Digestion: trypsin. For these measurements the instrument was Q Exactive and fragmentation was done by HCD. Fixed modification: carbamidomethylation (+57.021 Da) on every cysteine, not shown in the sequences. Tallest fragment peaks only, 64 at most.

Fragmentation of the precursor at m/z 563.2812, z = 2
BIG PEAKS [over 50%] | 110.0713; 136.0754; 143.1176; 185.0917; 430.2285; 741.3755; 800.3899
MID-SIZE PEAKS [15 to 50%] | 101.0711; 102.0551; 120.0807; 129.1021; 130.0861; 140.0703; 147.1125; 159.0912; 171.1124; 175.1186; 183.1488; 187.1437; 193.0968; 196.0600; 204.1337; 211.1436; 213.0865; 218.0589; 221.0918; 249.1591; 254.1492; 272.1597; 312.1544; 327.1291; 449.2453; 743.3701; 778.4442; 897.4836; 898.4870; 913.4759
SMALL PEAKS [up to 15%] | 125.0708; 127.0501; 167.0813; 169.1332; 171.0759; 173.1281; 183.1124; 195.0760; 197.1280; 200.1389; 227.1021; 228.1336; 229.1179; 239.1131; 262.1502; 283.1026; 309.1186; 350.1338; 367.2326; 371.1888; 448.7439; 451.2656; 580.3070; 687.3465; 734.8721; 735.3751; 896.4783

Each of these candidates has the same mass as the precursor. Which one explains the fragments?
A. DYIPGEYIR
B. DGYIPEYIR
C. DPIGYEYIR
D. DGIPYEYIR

DPIGYEYIR, option C.

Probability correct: 99%
Peak identities: y1 175.1186 | y3 451.2656 | y4 580.3070 | y5 743.3701 | y6 800.3899 | y7 913.4759 | b2 213.0865 | b2-18 195.0760 | a2 185.0917 | internal-GYE 350.1338 | imm E 102.0551 | imm Y 136.0754